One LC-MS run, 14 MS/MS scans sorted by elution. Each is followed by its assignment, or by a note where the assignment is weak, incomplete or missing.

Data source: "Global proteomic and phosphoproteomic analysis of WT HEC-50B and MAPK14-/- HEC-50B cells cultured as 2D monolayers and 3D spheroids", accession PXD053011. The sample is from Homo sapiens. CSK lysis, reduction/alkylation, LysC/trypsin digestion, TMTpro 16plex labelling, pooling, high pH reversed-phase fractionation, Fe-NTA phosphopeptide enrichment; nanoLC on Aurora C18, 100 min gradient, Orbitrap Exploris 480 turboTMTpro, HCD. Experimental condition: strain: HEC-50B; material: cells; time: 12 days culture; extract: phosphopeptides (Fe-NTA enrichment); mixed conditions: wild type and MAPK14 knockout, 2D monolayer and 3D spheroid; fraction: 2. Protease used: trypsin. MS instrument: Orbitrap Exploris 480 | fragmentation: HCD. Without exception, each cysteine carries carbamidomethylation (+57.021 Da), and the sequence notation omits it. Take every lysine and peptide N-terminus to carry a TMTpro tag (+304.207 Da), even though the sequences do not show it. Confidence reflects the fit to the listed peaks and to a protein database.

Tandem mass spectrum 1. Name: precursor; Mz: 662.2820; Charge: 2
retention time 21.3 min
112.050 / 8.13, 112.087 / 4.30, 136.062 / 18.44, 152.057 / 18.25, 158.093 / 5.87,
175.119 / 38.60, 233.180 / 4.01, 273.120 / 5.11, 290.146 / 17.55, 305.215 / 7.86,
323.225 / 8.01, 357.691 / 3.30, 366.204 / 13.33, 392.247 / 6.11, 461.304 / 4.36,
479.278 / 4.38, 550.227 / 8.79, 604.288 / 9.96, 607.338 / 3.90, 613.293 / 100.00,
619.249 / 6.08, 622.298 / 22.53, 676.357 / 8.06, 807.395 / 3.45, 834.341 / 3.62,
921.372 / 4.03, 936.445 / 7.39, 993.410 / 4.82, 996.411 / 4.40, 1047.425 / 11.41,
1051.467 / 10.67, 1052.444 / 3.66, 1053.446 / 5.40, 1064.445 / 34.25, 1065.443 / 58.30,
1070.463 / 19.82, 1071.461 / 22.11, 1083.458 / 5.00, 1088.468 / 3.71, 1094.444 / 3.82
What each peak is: 175.119 y1 | 290.146 y2 | 550.227 y4 | 392.247 b1 | 479.278 b2 | 607.338 b3 | 158.093 y1-NH3 | 273.120 y2-NH3 | 619.249 y5-H3PO4 | 834.341 y7-H3PO4 | 676.357 b4-H3PO4 | 807.395 b5-H3PO4 | 936.445 b6-H3PO4 | 1051.467 b7-H3PO4 | 613.293 p-H3PO4++ | 112.087 Imm-R-NH3 | 305.215 whole tag
Ranked matches: {"SSQS(+79.97)MEDR": "very high"}
Bonds covered: 6 of 7

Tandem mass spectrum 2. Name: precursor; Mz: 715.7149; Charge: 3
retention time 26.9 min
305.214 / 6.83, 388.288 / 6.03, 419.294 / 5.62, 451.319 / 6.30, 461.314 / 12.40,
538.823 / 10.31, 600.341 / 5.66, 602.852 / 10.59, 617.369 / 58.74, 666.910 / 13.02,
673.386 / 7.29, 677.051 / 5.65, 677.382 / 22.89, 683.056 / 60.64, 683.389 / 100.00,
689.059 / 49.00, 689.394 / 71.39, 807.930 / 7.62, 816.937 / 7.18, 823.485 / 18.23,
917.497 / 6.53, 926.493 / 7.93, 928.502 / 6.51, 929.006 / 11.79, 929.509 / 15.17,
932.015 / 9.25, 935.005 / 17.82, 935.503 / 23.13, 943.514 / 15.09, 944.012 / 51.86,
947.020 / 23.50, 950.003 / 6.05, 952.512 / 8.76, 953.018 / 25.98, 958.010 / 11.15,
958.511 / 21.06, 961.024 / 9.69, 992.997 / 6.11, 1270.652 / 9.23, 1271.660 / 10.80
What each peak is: 451.319 y1 | 823.485 y5 | 538.823 y7++ | 602.852 y8++ | 461.314 b1 | 617.369 b3-H3PO4 | 683.056 p-H3PO4+++ | 305.214 whole tag | 683.389 p-H3PO4+++ iso1
Ranked matches: {"RSS(+79.97)PEQPRPSTSK": "high", "RS(+79.97)SPEQPRPSTSK": "very low"}
Too few site-determining ions to place the modification firmly.
Bonds covered: 5 of 12

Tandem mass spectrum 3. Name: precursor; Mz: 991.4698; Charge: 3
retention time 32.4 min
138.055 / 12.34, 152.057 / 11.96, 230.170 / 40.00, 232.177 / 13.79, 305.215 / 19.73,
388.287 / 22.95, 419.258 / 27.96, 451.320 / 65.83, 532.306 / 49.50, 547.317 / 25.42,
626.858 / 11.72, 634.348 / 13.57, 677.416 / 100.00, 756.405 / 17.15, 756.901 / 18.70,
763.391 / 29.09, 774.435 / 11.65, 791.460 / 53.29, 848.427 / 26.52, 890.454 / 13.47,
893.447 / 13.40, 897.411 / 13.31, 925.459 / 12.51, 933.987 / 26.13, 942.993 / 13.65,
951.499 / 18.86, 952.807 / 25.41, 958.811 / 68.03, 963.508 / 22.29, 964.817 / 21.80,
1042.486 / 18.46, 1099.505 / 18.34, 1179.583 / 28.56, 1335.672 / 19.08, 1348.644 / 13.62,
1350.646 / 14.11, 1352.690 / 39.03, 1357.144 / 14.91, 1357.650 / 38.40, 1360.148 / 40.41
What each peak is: 451.320 y1 | 677.416 y3 | 791.460 y4 | 963.508 y6 | 1179.583 y8 | 419.258 b1 | 547.317 b2 | 634.348 b3 | 763.391 b4 | 626.858 b6++ | 756.405 b9++ | 897.411 b11++ | 774.435 y4-NH3 | 848.427 b11-H3PO4++ | 1042.486 b15-H3PO4++ | 1099.505 b16-H3PO4++ | 958.811 p-H3PO4+++ | 305.215 whole tag | 756.901 b9++ iso1
Ranked matches: {"NQSEGKGSDS(+79.97)DSEGDNPEK": "moderate", "NQSEGKGS(+79.97)DSDSEGDNPEK": "very low"}
Too few site-determining ions to place the modification firmly.

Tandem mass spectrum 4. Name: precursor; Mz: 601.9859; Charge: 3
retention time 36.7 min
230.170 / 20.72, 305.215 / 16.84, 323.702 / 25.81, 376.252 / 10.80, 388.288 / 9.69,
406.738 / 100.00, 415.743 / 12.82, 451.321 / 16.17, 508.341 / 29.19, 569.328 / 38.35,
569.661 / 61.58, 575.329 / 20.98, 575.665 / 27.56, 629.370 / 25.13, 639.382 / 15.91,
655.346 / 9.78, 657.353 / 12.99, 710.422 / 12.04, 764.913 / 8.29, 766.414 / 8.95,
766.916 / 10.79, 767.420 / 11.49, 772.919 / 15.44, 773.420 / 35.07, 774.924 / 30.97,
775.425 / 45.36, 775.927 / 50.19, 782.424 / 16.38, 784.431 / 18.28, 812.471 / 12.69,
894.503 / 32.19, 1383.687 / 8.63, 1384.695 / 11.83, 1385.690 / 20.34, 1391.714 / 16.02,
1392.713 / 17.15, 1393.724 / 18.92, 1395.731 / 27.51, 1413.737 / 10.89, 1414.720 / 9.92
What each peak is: 451.321 y1 | 508.341 y2 | 639.382 y3 | 710.422 y4 | 894.503 y6 | 376.252 b1 | 323.702 b4++ | 629.370 b4-NH3 | 812.471 b6-H3PO4 | 406.738 b6-H3PO4++ | 569.328 p-H3PO4+++ | 305.215 whole tag | 569.661 p-H3PO4+++ iso1
Ranked matches: {"AGGRPS(+79.97)PSAMGK": "very high"}
Bonds covered: 7 of 11

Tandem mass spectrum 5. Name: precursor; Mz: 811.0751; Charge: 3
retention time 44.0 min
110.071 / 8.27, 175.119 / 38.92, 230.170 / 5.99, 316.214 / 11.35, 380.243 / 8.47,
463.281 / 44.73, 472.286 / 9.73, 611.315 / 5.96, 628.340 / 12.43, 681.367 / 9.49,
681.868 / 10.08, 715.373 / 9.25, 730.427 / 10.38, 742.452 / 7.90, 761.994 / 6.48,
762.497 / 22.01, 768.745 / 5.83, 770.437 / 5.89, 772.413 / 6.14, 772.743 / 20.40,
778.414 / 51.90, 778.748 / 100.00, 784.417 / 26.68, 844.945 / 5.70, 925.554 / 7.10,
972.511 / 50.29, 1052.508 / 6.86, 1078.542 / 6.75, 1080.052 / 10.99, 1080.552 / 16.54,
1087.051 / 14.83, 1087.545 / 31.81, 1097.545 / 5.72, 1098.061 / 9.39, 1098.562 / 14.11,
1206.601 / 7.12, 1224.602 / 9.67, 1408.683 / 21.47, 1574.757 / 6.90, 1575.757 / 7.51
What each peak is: 175.119 y1 | 628.340 y5 | 715.373 y6 | 972.511 y9 | 1087.545 y10 | 1224.602 y11 | 1408.683 y13 | 316.214 b3++ | 380.243 b4++ | 611.315 y5-NH3 | 1574.757 y15-H3PO4 | 742.452 b4-NH3 | 925.554 b6-H3PO4 | 463.281 b6-H3PO4++ | 681.367 b10-H3PO4++ | 778.414 p-H3PO4+++ | 110.071 Imm-H | 681.868 b10-H3PO4++ iso1 | 778.748 p-H3PO4+++ iso1 | 1575.757 y15-H3PO4 iso1
Ranked matches: {"GLRQPS(+79.97)PSHDGSLSPLQDR": "very high"}
Bonds covered: 9 of 18

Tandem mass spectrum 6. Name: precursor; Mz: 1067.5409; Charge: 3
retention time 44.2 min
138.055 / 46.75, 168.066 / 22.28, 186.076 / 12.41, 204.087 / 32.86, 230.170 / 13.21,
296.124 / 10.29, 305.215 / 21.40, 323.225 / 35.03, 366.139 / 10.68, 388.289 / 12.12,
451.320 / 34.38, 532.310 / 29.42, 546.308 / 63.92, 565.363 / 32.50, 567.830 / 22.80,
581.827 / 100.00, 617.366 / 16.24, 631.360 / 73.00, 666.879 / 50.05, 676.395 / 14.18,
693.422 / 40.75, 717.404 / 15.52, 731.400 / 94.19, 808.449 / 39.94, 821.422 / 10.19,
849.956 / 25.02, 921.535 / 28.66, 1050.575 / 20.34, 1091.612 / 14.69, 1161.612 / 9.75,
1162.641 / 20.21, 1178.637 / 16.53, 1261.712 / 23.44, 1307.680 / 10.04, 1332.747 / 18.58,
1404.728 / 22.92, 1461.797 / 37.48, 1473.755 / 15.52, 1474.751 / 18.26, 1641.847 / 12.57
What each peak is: 451.320 y1 | 1050.575 y6 | 1473.755 b10-H2O | 1474.751 b10-NH3 | 305.215 whole tag
Ranked matches: {"ECTQGVQREVSMVEGRVSHM(+15.99)EK": "very low", "GSSLDILS(+79.97)SLNSPALFGDQDTVM(+15.99)K via the M+1 peak": "very low"}

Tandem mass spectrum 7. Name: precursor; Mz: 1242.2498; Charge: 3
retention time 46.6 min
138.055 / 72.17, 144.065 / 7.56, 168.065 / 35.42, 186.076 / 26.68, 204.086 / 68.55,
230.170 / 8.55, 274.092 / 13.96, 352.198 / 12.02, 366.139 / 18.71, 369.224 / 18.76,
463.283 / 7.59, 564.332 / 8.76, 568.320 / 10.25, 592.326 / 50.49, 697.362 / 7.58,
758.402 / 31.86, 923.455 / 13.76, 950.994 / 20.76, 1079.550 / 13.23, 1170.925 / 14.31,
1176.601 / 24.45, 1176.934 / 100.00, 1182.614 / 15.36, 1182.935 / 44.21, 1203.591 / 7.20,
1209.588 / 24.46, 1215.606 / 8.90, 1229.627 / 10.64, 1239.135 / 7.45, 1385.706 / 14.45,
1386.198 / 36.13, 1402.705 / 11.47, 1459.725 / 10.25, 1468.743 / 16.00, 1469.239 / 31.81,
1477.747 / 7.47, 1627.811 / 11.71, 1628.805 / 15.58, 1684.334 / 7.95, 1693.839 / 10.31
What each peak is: 369.224 y3 | 568.320 y5 | 697.362 y6 | 923.455 y8 | 1079.550 y10 | 1402.705 y13 | 1459.725 y14 | 1627.811 y16 | 463.283 b2 | 592.326 b3 | 352.198 y3-NH3 | 1229.627 y24-H3PO4++ | 1385.706 y28-H3PO4++ | 758.402 b5-H3PO4 | 1209.588 b22-H3PO4++ | 564.332 a3 | 1386.198 y28-H3PO4++ iso1 | 1628.805 y16 iso1
Ranked matches: {"GTEPS(+79.97)PGGTPQPSRPVS(+79.97)PAGPPEGVPEEAQPPR via the M+1 peak": "low", "GTEPS(+79.97)PGGTPQPS(+79.97)RPVSPAGPPEGVPEEAQPPR via the M+1 peak": "very low", "GTEPS(+79.97)PGGT(+79.97)PQPSRPVSPAGPPEGVPEEAQPPR via the M+1 peak": "very low"}
Too few site-determining ions to place the modification firmly.

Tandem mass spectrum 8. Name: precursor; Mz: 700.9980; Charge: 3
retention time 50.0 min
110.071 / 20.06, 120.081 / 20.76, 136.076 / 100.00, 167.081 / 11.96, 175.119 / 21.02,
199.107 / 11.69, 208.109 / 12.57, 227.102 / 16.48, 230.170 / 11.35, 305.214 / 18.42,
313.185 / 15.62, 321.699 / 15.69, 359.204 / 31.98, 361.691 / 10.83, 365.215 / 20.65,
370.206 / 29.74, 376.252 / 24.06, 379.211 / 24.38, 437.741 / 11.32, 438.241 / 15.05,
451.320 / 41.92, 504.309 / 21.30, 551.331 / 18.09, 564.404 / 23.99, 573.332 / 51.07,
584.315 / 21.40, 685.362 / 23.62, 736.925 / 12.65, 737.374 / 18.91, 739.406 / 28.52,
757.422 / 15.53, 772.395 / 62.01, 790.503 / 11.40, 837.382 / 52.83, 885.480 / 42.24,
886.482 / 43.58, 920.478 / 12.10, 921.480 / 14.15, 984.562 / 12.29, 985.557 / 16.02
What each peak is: 175.119 y1 | 359.204 y3 | 376.252 b1 | 504.309 b2 | 584.315 y6-H3PO4 | 685.362 y7-H3PO4 | 772.395 y8-H3PO4 | 885.480 y9-H3PO4 | 984.562 y10-H3PO4 | 573.332 b3-H3PO4 | 757.422 b5-H3PO4 | 837.382 b5-H2O | 920.478 b6-H3PO4 | 136.076 Imm-Y | 305.214 whole tag | 886.482 y9-H3PO4 iso1 | 921.480 b6-H3PO4 iso1 | 985.557 y10-H3PO4 iso1
Ranked matches: {"AQS(+79.97)PSYVISTGVS(+79.97)PSR via the M+1 peak": "high"}
Bonds covered: 4 of 15

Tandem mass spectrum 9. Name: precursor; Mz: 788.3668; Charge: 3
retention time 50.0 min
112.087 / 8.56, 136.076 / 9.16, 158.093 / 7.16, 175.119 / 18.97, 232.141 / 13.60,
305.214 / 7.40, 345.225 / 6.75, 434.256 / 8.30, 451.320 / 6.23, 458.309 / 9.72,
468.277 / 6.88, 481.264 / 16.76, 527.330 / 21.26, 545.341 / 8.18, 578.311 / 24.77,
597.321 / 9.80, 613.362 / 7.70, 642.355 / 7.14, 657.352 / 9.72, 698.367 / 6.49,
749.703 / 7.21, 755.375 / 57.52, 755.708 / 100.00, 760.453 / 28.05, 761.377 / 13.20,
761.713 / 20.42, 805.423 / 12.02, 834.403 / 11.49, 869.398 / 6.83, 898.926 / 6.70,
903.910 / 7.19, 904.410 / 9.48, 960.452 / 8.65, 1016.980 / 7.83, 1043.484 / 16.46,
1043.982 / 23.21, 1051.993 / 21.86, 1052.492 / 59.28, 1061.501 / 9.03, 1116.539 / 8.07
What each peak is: 175.119 y1 | 232.141 y2 | 345.225 y3 | 458.309 y4 | 468.277 b1 | 597.321 b2 | 698.367 b3 | 869.398 b13++ | 158.093 y1-NH3 | 527.330 y5-H3PO4 | 642.355 y6-H3PO4 | 805.423 y7-H3PO4 | 481.264 y8-H3PO4++ | 834.403 y16-H3PO4++ | 898.926 y17-H3PO4++ | 903.910 b14-H3PO4++ | 960.452 b15-H3PO4++ | 755.375 p-H3PO4+++ | 112.087 Imm-R-NH3 | 136.076 Imm-Y | 305.214 whole tag | 755.708 p-H3PO4+++ iso1 | 904.410 b14-H3PO4++ iso1
Ranked matches: {"YETSSTSAGDRYDS(+79.97)LLGR via the M+1 peak": "very high"}
Bonds covered: 8 of 17

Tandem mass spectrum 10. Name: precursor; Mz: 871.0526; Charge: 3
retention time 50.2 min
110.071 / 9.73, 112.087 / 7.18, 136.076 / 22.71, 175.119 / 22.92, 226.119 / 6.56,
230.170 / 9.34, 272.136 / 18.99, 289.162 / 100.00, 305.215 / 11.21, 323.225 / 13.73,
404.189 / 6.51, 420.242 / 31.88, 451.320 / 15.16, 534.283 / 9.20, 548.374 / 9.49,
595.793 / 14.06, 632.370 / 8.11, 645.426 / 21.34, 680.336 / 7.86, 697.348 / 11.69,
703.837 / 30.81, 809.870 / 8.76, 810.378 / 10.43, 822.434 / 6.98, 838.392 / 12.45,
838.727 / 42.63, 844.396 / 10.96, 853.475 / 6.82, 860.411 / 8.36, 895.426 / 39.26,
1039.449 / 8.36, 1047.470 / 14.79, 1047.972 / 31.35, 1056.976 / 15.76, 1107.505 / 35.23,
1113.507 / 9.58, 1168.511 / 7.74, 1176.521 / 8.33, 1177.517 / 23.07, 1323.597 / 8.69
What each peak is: 175.119 y1 | 289.162 y2 | 404.189 y3 | 680.336 y5 | 895.426 y7 | 1107.505 y9 | 420.242 b1 | 534.283 b2 | 697.348 b3 | 272.136 y2-NH3 | 1176.521 y10-H2O | 1177.517 y10-NH3 | 1323.597 y11-H2O | 838.392 p-H3PO4+++ | 112.087 Imm-R-NH3 | 136.076 Imm-Y | 305.215 whole tag
Ranked matches: {"N(+0.98)NYY(+79.97)SSRFSPDSQYIDNR": "high", "NN(+0.98)YY(+79.97)SSRFSPDSQYIDNR": "very low"}
Bonds covered: 9 of 17

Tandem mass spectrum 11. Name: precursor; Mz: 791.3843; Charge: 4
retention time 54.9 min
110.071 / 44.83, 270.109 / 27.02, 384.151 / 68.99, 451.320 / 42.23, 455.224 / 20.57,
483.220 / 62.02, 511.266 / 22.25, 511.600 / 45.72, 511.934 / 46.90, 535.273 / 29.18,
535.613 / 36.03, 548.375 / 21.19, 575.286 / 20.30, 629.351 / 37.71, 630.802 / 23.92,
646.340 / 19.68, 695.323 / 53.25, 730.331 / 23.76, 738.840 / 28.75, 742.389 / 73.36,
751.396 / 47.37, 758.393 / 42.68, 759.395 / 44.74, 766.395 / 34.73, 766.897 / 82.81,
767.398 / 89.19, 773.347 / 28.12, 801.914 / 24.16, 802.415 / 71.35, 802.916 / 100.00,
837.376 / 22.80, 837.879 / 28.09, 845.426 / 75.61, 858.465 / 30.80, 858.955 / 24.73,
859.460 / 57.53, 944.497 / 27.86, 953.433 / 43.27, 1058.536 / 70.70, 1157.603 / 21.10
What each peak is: 629.351 y5 | 758.393 y6 | 845.426 y7 | 944.497 y8 | 1058.536 y9 | 1157.603 y10 | 759.395 b4 | 858.465 b5 | 630.802 b8++ | 695.323 b9++ | 738.840 b10++ | 953.433 b14++ | 730.331 b10-NH3++ | 773.347 b11-H2O++ | 837.376 b12-H2O++ | 110.071 Imm-H | 837.879 b12-H2O++ iso1
Ranked matches: {"TESHVNCQESSQVDVVNVSEGFHLR via the M+1 peak": "high"}
Bonds covered: 12 of 24

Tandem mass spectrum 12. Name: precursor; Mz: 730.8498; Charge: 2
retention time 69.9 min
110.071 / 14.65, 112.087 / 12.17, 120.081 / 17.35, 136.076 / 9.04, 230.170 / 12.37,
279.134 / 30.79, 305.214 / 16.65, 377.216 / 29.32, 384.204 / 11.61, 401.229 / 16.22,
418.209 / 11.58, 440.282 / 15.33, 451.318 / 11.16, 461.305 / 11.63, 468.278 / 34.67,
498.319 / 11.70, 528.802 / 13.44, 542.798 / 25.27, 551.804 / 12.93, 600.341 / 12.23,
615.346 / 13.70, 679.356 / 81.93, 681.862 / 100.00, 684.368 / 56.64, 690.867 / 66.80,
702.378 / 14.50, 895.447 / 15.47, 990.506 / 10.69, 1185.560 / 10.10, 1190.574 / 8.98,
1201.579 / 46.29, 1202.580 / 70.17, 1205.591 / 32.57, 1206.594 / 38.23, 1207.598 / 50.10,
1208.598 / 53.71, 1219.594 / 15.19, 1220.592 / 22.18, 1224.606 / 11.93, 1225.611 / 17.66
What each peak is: 279.134 y2 | 679.356 y5 | 468.278 b1 | 615.346 b2 | 418.209 y3-NH3 | 895.447 y7-H3PO4 | 684.368 b3-H3PO4 | 542.798 b6-H3PO4++ | 440.282 a1 | 681.862 p-H3PO4++ | 401.229 PFR internal | 112.087 Imm-R-NH3 | 120.081 Imm-F | 136.076 Imm-Y | 305.214 whole tag
Ranked matches: {"YFS(+79.97)PFRPY": "very high"}
Bonds covered: 4 of 7

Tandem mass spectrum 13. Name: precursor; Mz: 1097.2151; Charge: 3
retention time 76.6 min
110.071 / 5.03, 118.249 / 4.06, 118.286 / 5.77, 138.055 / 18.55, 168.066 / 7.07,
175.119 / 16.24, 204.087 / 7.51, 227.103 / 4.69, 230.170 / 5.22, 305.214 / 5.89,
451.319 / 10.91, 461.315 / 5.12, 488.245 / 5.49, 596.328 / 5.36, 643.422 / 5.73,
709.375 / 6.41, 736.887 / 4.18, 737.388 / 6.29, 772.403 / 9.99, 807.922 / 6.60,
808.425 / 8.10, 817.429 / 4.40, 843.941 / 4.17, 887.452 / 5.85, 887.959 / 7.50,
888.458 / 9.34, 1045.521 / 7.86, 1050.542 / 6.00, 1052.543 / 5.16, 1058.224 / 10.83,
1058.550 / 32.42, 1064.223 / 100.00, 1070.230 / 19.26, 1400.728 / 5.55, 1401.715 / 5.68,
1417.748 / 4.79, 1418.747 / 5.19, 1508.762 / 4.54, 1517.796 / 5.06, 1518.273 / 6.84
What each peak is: 175.119 y1 | 596.328 y10++ | 1417.748 y12 | 709.375 y12++ | 887.959 y17++ | 461.315 b1 | 1400.728 y12-NH3 | 643.422 b3-H3PO4 | 1052.543 b6-H2O | 736.887 b12-H3PO4++ | 772.403 b13-H3PO4++ | 807.922 b14-H3PO4++ | 305.214 whole tag | 737.388 b12-H3PO4++ iso1 | 808.425 b14-H3PO4++ iso1 | 888.458 y17++ iso1 | 1418.747 y12 iso1
Ranked matches: {"RLS(+79.97)LESEGAGEGAAASPELSALEEAFRR via the M+2 peak": "moderate", "RLSLES(+79.97)EGAGEGAAASPELSALEEAFRR via the M+2 peak": "very low"}
Too few site-determining ions to place the modification firmly.

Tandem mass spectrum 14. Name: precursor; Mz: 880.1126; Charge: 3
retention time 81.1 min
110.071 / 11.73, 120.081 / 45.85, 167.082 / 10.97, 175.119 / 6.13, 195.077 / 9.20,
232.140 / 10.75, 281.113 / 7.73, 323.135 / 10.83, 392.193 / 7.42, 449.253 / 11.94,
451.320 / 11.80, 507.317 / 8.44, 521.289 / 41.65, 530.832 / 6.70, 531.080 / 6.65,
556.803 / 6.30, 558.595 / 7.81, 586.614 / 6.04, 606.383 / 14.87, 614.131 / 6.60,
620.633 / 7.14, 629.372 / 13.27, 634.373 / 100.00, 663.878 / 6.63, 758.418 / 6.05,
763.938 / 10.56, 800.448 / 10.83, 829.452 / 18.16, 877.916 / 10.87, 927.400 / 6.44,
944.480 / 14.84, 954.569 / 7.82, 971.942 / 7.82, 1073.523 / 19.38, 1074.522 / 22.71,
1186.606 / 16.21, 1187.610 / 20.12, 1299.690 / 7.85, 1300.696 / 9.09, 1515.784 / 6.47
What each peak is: 175.119 y1 | 232.140 y2 | 629.372 y6 | 758.418 y7 | 829.452 y8 | 944.480 y9 | 1073.523 y10 | 1186.606 y11 | 1299.690 y12 | 521.289 b2 | 634.373 b3 | 800.448 b5-H3PO4 | 606.383 a3 | 1074.522 y10 iso1 | 1187.610 y11 iso1 | 1300.696 y12 iso1
Ranked matches: {"SEIPS(+79.97)PQSQLLEDAEANLVGR via the M+1 peak": "very high"}
Bonds covered: 11 of 20